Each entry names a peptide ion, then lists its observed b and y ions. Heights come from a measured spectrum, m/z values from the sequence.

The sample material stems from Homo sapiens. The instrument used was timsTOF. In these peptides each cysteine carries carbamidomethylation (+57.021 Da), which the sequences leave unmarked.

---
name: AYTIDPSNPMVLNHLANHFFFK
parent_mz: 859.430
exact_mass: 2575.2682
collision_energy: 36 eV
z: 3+
peaks:
- [235.1077, 0.11, "b2"]
- [336.1554, 0.36, "b3"]
- [449.2395, 0.39, "b4"]
- [564.2664, 0.55, "b5"]
- [588.3181, 0.15, "y4"]
- [637.8251, 0.42, "y10 2+"]
- [857.9479, 0.31, "y14 2+"]
- [958.4854, 0.38, "y16 2+"]
- [1007.0118, 1.00, "y17 2+"]
- [1023.5411, 0.21, "y8"]
- [1064.5253, 0.64, "y18 2+"]
- [1121.0673, 0.14, "y19 2+"]
- [1171.5912, 0.22, "y20 2+"]

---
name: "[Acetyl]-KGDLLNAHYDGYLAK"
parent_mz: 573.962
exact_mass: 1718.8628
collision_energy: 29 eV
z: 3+
peaks:
- [343.1612, 0.27, "b3"]
- [446.2378, 0.06, "b8 2+"]
- [456.2453, 0.16, "b4"]
- [494.2973, 0.19, "y4"]
- [569.3293, 0.11, "b5"]
- [632.8196, 0.54, "y11 2+"]
- [683.3723, 0.23, "b6"]
- [689.3617, 0.30, "y12 2+"]
- [746.8752, 1.00, "y13 2+"]
- [751.8674, 0.22, "b13 2+"]
- [787.3859, 0.11, "b14 2+"]

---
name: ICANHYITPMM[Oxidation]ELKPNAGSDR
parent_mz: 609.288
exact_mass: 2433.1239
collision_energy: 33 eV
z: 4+
peaks:
- [310.1433, 0.85, "y6 2+"]
- [358.6697, 0.64, "y7 2+"]
- [380.1658, 0.81, "b6 2+"]
- [434.1994, 0.56, "y4"]
- [479.2592, 0.22, "y9 2+"]
- [487.2317, 0.70, "b8 2+"]
- [505.2365, 0.51, "y5"]
- [535.7581, 0.61, "b9 2+"]
- [596.2609, 0.63, "b5"]
- [617.2982, 0.89, "y11 2+"]
- [619.2794, 0.82, "y6"]
- [716.3322, 0.88, "y7"]
- [731.3448, 0.48, "y13 2+"]
- [759.3243, 1.00, "b6"]
- [781.8687, 0.56, "y14 2+"]
- [844.4272, 0.45, "y8"]
- [919.9424, 0.80, "y16 2+"]
- [957.5112, 0.20, "y9"]
- [973.4560, 0.19, "b8"]
- [988.4719, 0.38, "y17 2+"]
- [1086.5538, 0.52, "y10"]

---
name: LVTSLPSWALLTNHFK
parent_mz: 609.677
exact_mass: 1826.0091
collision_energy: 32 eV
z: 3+
peaks:
- [314.2074, 0.56, "b3"]
- [401.2395, 0.46, "b4"]
- [431.2401, 0.40, "y3"]
- [514.3235, 0.37, "b5"]
- [545.2831, 0.19, "y4"]
- [565.3113, 0.17, "y9 2+"]
- [608.8273, 0.50, "y10 2+"]
- [646.3307, 0.55, "y5"]
- [657.3537, 1.00, "y11 2+"]
- [698.4083, 0.44, "b7"]
- [713.8957, 0.83, "y12 2+"]
- [759.4148, 0.52, "y6"]
- [807.9355, 0.89, "y14 2+"]
- [872.4988, 0.24, "y7"]
- [943.5359, 0.62, "y8"]
- [1216.6473, 0.16, "y10"]
- [1313.7001, 0.36, "y11"]

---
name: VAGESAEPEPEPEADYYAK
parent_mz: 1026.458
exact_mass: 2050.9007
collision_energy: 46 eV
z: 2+
peaks:
- [357.1768, 0.63, "b4"]
- [515.2460, 0.53, "b6"]
- [644.2886, 1.00, "b7"]
- [659.3035, 0.88, "y5"]
- [870.3840, 0.10, "b9"]
- [956.4360, 0.42, "y8"]
- [1182.5314, 0.60, "y10"]
- [1408.6267, 0.27, "y12"]

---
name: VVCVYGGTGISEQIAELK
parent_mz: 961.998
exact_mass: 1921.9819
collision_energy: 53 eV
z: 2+
peaks:
- [359.1747, 1.00, "b3"]
- [389.2395, 0.36, "y3"]
- [458.2432, 0.67, "b4"]
- [460.2766, 0.39, "y4"]
- [573.3607, 0.60, "y5"]
- [830.4618, 0.58, "y7"]
- [917.4938, 0.16, "y8"]
- [1006.5026, 0.26, "b10"]
- [1087.5994, 0.50, "y10"]
- [1188.6471, 0.23, "y11"]
- [1302.6899, 0.64, "y13"]
- [1465.7533, 0.40, "y14"]

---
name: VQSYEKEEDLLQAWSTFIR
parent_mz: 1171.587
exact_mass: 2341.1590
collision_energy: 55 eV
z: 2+
peaks:
- [228.1343, 1.00, "b2"]
- [435.2714, 0.83, "y3"]
- [536.3191, 0.70, "y4"]
- [607.2722, 0.80, "b5"]
- [623.3511, 0.90, "y5"]
- [864.4098, 0.53, "b7"]
- [880.4676, 0.72, "y7"]
- [1008.5261, 0.50, "y8"]
- [1108.4794, 0.85, "b9"]
- [1221.5634, 0.44, "b10"]
- [1234.6942, 0.49, "y10"]

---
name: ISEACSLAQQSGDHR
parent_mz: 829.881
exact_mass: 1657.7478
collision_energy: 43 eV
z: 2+
peaks:
- [312.1779, 0.25, "y2"]
- [401.2031, 0.31, "b4"]
- [427.2048, 0.27, "y3"]
- [484.2263, 0.25, "y4"]
- [561.2337, 0.11, "b5"]
- [571.2583, 1.00, "y5"]
- [648.2657, 0.24, "b6"]
- [699.3169, 0.52, "y6"]
- [761.3498, 0.33, "b7"]
- [827.3754, 0.21, "y7"]
- [832.3869, 0.18, "b8"]
- [898.4126, 0.51, "y8"]
- [960.4455, 0.21, "b9"]
- [1011.4966, 0.24, "y9"]
- [1088.5040, 0.21, "b10"]
- [1098.5287, 0.32, "y10"]
- [1258.5593, 0.33, "y11"]
- [1329.5964, 0.52, "y12"]

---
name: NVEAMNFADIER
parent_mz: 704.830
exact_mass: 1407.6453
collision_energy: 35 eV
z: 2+
peaks:
- [214.1186, 0.16, "b2"]
- [304.1616, 0.27, "y2"]
- [343.1612, 0.35, "b3"]
- [414.1983, 0.38, "b4"]
- [417.2456, 0.47, "y3"]
- [532.2725, 0.18, "y4"]
- [545.2388, 0.19, "b5"]
- [603.3097, 0.44, "y5"]
- [659.2817, 0.15, "b6"]
- [750.3781, 0.51, "y6"]
- [806.3502, 0.14, "b7"]
- [864.4210, 1.00, "y7"]
- [877.3873, 0.05, "b8"]
- [992.4142, 0.02, "b9"]
- [995.4615, 0.47, "y8"]
- [1066.4987, 0.67, "y9"]
- [1195.5413, 0.37, "y10"]
- [1294.6096, 0.05, "y11"]

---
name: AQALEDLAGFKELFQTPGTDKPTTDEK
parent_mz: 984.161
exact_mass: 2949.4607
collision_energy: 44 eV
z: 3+
peaks:
- [200.1030, 0.50, "b2"]
- [271.1401, 0.74, "b3"]
- [384.2242, 0.49, "b4"]
- [492.2300, 0.32, "y4"]
- [513.2667, 0.31, "b5"]
- [594.7908, 0.63, "y11 2+"]
- [628.2937, 0.44, "b6"]
- [645.3146, 1.00, "y12 2+"]
- [690.3304, 0.84, "y6"]
- [767.4010, 0.45, "b14 2+"]
- [812.4149, 0.55, "b8"]
- [818.4254, 0.63, "y7"]
- [839.4202, 0.31, "y15 2+"]
- [869.4363, 0.52, "b9"]
- [967.9889, 0.95, "y17 2+"]
- [1070.0338, 0.74, "y19 2+"]
- [1091.5215, 0.15, "y10"]
- [1105.5524, 0.48, "y20 2+"]
- [1162.0945, 0.20, "y21 2+"]
- [1188.5742, 0.35, "y11"]
- [1219.6079, 0.45, "y22 2+"]
- [1284.1293, 0.76, "y23 2+"]
- [1289.6219, 0.45, "y12"]
- [1338.1636, 0.33, "b25 2+"]
- [1376.1898, 0.59, "y25 2+"]

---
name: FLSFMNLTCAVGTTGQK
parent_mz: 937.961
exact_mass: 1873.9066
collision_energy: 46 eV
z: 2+
peaks:
- [433.2405, 0.48, "y4"]
- [591.3097, 0.60, "y6"]
- [690.3781, 0.52, "y7"]
- [761.4152, 0.51, "y8"]
- [1022.4935, 0.41, "y10"]
- [1135.5776, 1.00, "y11"]
- [1249.6205, 0.28, "y12"]

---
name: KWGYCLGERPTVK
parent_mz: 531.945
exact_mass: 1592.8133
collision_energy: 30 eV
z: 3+
peaks:
- [315.1815, 0.11, "b2"]
- [347.2289, 0.47, "y3"]
- [530.2844, 0.44, "y9 2+"]
- [535.2664, 0.40, "b4"]
- [600.3828, 0.17, "y5"]
- [611.8161, 0.54, "y10 2+"]
- [640.3268, 0.70, "y11 2+"]
- [674.8270, 0.46, "b11 2+"]
- [724.3612, 0.64, "b12 2+"]
- [729.4254, 0.29, "y6"]
- [733.3665, 1.00, "y12 2+"]
- [786.4468, 0.57, "y7"]
- [808.3810, 0.28, "b6"]
- [899.5309, 0.18, "y8"]
- [1059.5615, 0.12, "y9"]
- [1279.6464, 0.10, "y11"]